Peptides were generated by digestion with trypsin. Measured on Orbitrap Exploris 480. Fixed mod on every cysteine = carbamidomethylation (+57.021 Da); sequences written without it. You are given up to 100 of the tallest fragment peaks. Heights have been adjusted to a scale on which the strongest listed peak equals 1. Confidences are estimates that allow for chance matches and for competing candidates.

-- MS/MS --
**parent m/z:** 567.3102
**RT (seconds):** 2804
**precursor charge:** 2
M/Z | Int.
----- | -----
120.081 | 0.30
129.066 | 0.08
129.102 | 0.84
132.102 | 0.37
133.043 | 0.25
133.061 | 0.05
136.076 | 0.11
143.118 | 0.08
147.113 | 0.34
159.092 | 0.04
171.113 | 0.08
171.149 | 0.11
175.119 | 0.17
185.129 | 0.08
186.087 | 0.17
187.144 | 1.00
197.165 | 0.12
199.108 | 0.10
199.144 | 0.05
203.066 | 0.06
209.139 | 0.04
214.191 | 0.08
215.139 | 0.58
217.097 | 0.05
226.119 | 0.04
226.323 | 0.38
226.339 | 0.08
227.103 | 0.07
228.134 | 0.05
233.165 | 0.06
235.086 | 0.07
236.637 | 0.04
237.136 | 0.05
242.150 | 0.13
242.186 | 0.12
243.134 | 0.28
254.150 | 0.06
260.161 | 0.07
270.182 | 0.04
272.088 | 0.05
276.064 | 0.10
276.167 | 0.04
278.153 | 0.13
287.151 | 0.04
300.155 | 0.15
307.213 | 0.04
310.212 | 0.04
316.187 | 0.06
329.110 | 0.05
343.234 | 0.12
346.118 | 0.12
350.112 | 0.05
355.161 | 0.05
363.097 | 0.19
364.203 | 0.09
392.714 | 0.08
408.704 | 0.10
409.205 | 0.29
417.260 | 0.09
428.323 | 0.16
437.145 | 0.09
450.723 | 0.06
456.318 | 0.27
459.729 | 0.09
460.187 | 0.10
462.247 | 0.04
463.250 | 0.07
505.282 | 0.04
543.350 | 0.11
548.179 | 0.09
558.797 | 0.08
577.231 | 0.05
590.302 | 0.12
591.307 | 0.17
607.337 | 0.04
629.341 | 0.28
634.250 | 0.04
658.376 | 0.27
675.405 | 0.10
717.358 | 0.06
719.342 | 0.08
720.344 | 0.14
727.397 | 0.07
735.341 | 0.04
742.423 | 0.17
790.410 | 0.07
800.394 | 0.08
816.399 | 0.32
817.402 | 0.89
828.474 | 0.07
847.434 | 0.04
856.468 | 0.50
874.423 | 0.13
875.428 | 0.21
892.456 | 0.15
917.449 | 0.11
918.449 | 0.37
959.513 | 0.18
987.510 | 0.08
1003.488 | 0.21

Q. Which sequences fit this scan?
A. LFRPDLNMK
Estimated probability: 99%

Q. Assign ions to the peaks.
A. 147.11: y1, 278.15: y2, 505.28: y4, 717.36: y6, 417.26: b3, 629.34: b5, 742.42: b6, 856.47: b7, 987.51: b8, 129.10: y1-H2O, 233.17: a2, 828.47: a7, 959.51: a8, 558.80: prec-NH3 2+, 120.08: imm(F)
Probable second peptide in the scan: KITISDCGQL, charge 2, m/z 567.79; its peaks: 132.10: y1, 242.19: b2, 260.16: y2, 343.23: b3, 456.32: b4, 543.35: b5, 658.38: b6, 875.43: b8, 1003.49: b9